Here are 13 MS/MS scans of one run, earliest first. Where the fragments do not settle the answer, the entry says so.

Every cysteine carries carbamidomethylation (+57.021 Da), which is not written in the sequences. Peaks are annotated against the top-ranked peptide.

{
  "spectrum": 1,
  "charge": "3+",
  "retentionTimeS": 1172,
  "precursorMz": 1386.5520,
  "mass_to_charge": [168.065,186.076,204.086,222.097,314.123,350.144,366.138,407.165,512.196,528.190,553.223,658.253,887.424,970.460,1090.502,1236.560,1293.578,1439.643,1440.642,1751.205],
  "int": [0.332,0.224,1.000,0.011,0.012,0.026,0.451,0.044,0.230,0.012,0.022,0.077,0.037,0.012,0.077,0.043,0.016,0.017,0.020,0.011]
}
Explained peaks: -
Potential peptides: no confident match
Neutral mass: 4156.634 Da

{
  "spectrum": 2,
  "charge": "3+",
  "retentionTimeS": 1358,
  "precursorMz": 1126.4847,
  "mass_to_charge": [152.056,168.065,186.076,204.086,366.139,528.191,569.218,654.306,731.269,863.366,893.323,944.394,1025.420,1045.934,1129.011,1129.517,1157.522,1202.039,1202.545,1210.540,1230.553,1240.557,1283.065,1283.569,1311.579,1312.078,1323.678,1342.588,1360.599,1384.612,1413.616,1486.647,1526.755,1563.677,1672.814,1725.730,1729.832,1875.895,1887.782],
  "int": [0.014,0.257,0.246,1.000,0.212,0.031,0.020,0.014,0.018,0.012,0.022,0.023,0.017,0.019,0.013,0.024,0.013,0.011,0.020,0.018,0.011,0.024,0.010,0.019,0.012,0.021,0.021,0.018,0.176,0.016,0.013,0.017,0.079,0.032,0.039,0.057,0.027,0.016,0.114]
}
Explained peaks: -
Potential peptides: none found
Neutral mass: 3376.432 Da

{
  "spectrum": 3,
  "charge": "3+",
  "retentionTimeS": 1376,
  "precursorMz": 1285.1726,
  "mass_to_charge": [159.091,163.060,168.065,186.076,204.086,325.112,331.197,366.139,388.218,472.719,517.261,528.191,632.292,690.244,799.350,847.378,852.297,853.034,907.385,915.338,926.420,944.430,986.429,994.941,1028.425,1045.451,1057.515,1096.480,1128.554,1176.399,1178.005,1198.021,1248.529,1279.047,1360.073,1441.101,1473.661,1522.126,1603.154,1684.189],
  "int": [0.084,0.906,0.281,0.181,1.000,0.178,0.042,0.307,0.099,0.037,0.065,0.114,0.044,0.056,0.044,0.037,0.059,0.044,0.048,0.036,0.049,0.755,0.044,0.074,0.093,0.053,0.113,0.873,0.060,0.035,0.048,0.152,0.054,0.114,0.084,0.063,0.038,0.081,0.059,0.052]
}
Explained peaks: y3 +PSK = 331.197, y4 +G = 388.218, y5 +E = 517.261, y6 +D = 632.292, y8 +SQ = 847.378, y9 +P = 944.430, y9^2 = 472.719, y10 +L = 1057.515, y11 +A = 1128.554, y14 +GCQ = 1473.661, b9 = 1045.451, y9-H2O = 926.420, b8-NH3 = 915.338, b9-NH3 = 1028.425, ox HexNAc-2H2O = 168.065, ox HexNAc-H2O = 186.076, ox HexNAc = 204.086, ox HexHexNAc = 366.139, ox Hex2HexNAc = 528.191, Y3^3 = 853.034, Y0^2 = 994.941, Y1^2 = 1096.480, Y2^2 = 1198.021, Y3^2 = 1279.047, Y4^2 = 1360.073, Y5^2 = 1441.101, immonium W = 159.091
Potential peptides:
* WN[+1864.6342]NTGCQALPSQDEGPSK (prob. 90%)
Neutral mass: 3852.496 Da
Residues the ladder does not order: W1-T4, G5-Q7, S11-Q12, P16-K18

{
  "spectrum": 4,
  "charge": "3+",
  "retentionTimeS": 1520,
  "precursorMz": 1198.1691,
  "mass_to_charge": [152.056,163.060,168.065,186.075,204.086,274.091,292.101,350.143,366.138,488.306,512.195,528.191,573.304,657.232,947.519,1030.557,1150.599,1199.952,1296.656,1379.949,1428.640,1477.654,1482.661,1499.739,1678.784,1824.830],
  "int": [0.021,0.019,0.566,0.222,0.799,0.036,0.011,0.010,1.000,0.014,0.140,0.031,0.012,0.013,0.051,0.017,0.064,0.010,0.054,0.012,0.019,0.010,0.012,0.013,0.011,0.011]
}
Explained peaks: y4 = 488.306, b5 = 573.304, ox HexNAc-2H2O = 168.065, ox HexNAc-H2O = 186.075, ox HexNAc = 204.086, ox HexHexNAc = 366.138, ox HexHexNAcFuc = 512.195, ox Hex2HexNAc = 528.191, Y0 = 947.519, Y1 = 1150.599, Y1+Fuc = 1296.656, Y2+Fuc = 1499.739
Potential peptides:
* NMTLLVEK carrying about 2645 Da of N-glycan of unsettled composition (prob. 90%)
Neutral mass: 3591.485 Da

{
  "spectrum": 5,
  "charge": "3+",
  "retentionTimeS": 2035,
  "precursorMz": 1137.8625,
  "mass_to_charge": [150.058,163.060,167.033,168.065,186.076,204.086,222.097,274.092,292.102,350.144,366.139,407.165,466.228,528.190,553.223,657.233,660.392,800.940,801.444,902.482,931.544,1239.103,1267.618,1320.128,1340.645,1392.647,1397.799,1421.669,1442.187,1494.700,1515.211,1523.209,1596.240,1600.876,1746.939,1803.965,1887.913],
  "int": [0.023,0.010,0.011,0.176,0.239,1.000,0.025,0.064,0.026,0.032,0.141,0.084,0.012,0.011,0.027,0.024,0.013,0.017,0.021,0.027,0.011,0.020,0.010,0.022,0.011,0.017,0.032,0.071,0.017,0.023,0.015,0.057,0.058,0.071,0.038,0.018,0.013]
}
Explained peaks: -
Potential peptides: unidentified
Neutral mass: 3410.566 Da

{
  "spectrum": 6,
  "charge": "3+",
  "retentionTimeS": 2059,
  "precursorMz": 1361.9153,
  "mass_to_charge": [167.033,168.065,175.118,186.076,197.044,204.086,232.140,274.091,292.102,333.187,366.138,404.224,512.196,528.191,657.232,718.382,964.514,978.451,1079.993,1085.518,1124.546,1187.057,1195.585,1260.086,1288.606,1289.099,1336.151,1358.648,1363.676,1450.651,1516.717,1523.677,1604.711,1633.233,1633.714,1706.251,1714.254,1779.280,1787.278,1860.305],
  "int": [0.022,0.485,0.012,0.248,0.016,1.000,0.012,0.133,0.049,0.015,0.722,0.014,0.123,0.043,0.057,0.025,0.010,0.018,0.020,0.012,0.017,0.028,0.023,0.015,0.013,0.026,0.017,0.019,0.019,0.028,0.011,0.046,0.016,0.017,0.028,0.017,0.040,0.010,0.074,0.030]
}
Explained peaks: y1 +R = 175.118, y2 +G = 232.140, y3 +T = 333.187, y4 +A = 404.224, y7 +SNL = 718.382, y9 +FV = 964.514, y10 +C = 1124.546, y11 +A = 1195.585, y12 +Y = 1358.648, y14 +GT = 1516.717, y18^2 = 978.451, ox HexNAc-2H2O = 168.065, ox HexNAc-H2O = 186.076, ox HexNAc = 204.086, ox NeuAc-H2O = 274.091, ox NeuAc = 292.102, ox HexHexNAc = 366.138, ox Hex2HexNAc = 528.191, ox HexHexNAcNeuAc = 657.232, Y0^2 = 1085.518, Y1^2 = 1187.057, Y2^2 = 1288.606, Y4^2 = 1450.651, Y2^2 iso1 = 1289.099
Potential peptides:
* ITPNNNGTYACFVSNLATGR carrying about 1914 Da of N-glycan of unsettled composition (prob. 90%)
Neutral mass: 4082.724 Da

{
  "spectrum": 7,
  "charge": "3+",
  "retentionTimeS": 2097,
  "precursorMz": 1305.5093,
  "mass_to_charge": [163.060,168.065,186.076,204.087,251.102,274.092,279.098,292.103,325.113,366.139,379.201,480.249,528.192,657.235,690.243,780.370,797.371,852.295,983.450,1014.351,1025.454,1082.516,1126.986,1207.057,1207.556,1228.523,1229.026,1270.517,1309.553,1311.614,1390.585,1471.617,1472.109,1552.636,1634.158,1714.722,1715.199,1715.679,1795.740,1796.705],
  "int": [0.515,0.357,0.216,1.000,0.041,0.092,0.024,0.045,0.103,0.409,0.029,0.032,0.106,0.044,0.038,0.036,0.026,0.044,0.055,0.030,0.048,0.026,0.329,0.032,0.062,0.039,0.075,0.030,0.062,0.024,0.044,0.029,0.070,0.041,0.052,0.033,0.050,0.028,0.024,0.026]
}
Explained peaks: y3 +TMK = 379.201, y4 +T = 480.249, y6 +WN = 780.370, b2 +DY = 279.098, b11 = 1270.517, b13-H2O = 1552.636, a2 = 251.102, ox HexNAc-2H2O = 168.065, ox HexNAc-H2O = 186.076, ox HexNAc = 204.087, ox HexHexNAc = 366.139, ox Hex2HexNAc = 528.192, Y0^2 = 1025.454, Y1^2 = 1126.986, Y2^2 = 1228.523, Y3^2 = 1309.553, Y4^2 = 1390.585, Y5^2 = 1471.617, Y2^2 iso1 = 1229.026, Y5^2 iso1 = 1472.109
Potential peptides:
* DYGSQEDFTQVWNTTMK, glycosylated (about 1865 Da of glycan, composition uncertain) (prob. 90%)
Neutral mass: 3913.506 Da

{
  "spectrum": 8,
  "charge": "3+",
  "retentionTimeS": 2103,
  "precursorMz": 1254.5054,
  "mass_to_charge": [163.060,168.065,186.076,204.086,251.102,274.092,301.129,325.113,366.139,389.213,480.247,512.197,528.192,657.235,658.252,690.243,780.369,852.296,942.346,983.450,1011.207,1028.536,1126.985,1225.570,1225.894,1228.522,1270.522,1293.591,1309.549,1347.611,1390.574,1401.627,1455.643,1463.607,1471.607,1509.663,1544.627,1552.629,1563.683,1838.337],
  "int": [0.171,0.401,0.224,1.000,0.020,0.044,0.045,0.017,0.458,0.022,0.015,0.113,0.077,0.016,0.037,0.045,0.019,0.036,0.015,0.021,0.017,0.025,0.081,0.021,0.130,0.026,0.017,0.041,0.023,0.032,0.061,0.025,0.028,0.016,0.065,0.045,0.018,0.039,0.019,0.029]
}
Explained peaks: -
Potential peptides: not identified
Neutral mass: 3760.494 Da

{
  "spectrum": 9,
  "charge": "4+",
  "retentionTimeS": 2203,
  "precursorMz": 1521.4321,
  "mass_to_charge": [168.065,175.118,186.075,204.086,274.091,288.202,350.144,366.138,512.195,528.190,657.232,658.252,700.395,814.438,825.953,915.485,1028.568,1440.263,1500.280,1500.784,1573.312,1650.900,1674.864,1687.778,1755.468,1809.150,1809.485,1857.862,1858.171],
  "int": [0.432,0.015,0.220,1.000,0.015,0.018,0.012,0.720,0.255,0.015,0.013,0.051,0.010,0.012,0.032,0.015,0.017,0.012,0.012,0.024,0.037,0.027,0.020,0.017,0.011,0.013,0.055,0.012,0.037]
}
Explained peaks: y1 +R = 175.118, y2 +L = 288.202, y6 = 700.395, y7 +N = 814.438, y8 +T = 915.485, y9 +L = 1028.568, y15 = 1650.900, y15^2 = 825.953, ox HexNAc-2H2O = 168.065, ox HexNAc-H2O = 186.075, ox HexNAc = 204.086, ox NeuAc-H2O = 274.091, ox HexHexNAc = 366.138, ox HexHexNAcFuc = 512.195, ox Hex2HexNAc = 528.190, ox HexHexNAcNeuAc = 657.232, Y1^2 = 1500.280, Y1+Fuc^2 = 1573.312, Y2+Fuc^2 = 1674.864, Y1^2 iso1 = 1500.784
Potential peptides:
* RSNYTPITNVPPEVTVLTNSPVELR with an N-glycan of about 3285 Da, composition not settled, taking the precursor as the M+1 isotope peak (prob. 90%)
Neutral mass: 6081.699 Da

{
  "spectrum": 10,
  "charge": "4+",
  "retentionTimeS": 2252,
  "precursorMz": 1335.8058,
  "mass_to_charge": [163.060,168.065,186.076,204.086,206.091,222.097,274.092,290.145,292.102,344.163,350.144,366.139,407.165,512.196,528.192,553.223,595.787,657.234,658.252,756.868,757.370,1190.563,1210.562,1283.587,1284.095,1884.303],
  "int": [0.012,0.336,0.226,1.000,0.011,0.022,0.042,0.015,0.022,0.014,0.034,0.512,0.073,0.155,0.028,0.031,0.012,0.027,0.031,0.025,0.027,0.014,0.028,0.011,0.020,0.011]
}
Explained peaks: -
Potential peptides: not identified
Neutral mass: 5339.194 Da

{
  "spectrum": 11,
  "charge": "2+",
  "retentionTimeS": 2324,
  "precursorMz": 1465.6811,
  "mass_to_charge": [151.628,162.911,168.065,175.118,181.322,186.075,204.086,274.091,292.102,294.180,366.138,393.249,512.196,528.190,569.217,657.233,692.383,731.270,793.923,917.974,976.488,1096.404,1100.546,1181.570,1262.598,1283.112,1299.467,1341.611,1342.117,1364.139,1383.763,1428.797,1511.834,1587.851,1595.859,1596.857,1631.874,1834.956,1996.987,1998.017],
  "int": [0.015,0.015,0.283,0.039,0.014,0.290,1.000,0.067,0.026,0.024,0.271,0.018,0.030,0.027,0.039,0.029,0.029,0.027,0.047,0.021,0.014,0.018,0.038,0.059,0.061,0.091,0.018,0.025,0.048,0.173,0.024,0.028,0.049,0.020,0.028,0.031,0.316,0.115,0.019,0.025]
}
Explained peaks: -
Potential peptides: no confident match
Neutral mass: 2929.348 Da

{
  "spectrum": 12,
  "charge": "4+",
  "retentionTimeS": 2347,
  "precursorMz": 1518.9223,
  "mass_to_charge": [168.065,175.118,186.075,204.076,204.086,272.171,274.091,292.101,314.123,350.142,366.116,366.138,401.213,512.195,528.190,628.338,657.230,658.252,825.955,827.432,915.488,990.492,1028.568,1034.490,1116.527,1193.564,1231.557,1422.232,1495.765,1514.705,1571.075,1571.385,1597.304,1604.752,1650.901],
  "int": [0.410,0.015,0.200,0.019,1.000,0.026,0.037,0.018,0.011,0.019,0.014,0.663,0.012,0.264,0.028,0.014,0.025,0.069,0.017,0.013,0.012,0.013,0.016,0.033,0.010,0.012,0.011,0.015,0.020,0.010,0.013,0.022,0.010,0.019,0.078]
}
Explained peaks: -
Potential peptides: unassigned
Neutral mass: 6071.660 Da

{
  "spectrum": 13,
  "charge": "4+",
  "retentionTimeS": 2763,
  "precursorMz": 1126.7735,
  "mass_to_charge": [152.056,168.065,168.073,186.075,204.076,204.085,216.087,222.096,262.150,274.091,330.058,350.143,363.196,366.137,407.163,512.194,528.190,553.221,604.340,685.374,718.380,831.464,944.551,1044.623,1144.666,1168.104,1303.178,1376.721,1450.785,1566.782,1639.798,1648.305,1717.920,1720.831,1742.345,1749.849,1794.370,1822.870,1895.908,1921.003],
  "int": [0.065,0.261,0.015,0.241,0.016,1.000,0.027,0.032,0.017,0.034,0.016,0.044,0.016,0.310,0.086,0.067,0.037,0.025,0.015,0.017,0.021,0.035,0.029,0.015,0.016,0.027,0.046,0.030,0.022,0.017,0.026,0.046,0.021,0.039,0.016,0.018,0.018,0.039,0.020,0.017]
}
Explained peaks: y2 +SR = 262.150, y3 +T = 363.196, y5 +QL = 604.340, y6 +N = 718.380, y7 +L = 831.464, y8 +I = 944.551, y10 +TV = 1144.666, y16 = 1717.920, b6 = 685.374, ox HexNAc-2H2O = 168.065, ox HexNAc-H2O = 186.075, ox HexNAc = 204.085, ox NeuAc-H2O = 274.091, ox HexHexNAc = 366.137, ox HexHexNAcFuc = 512.194, ox Hex2HexNAc = 528.190, Y1^2 = 1303.178, Y4^2 = 1566.782
Potential peptides:
* LSLLEEPGN[+2100.7615]GTFTVILNQLTSR isolated at M+1 (prob. 90%)
Neutral mass: 4503.065 Da (M+1 peak)
Residues the ladder does not order: L1-E6, P7-F12, T13-V14, Q18-L19, S21-R22

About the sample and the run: Tissue samples come in paired C and N pieces from nine donors (G2–G10), possibly cancer and adjacent normal tissue. Plasma and RB samples were processed in triplicate with additional pretreatment variants (SMSC, RPR). Enzyme used for proteolysis: trypsin. Acquired with HCD fragmentation.